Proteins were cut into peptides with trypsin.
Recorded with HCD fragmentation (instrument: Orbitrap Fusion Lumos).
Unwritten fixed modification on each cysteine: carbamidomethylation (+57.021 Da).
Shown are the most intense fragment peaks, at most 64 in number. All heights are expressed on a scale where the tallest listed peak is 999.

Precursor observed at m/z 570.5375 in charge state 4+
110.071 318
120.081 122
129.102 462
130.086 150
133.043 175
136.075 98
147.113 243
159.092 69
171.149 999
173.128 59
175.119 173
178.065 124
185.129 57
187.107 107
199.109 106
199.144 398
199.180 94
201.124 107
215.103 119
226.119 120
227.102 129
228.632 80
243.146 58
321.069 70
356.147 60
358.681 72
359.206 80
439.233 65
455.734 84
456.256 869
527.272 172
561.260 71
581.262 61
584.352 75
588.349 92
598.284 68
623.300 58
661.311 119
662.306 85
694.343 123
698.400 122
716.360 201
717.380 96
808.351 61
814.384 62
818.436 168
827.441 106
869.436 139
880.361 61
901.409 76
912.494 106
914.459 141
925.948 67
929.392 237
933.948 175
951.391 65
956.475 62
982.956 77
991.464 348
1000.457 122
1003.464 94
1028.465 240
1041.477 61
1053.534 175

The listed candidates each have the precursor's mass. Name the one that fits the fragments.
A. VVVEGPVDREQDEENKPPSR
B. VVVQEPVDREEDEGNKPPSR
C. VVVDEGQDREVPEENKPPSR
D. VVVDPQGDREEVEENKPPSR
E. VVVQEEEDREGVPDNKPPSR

Option C, VVVDEGQDREVPEENKPPSR. b and y ions that find a matching peak: 12 for A, 11 for B, 16 for C, 13 for D and 11 for E.

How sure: confident, 99%
Ion assignments: 175.119 y1 +R, 359.206 y3 +PS, 456.256 y4 +P, 228.632 y4 2+, 584.352 y5 +K, 698.400 y6 +N, 827.441 y7 +E, 956.475 y8 +E, 1053.534 y9 +P, 527.272 y9 2+, 869.436 y15 2+, 933.948 y16 2+ +E, 991.464 y17 2+ +D, 661.311 y17 3+, 694.343 y18 3+ +V, 199.144 b2 +VV, 439.233 y4-NH3, 982.956 y17-NH3 2+, 171.149 a2, 187.107 int(VD-CO), 199.109 int(PE-CO), 215.103 int(VD), 227.102 int(PE), 243.146 int(NK), 356.147 int(PEE), 598.284 int(PEENK)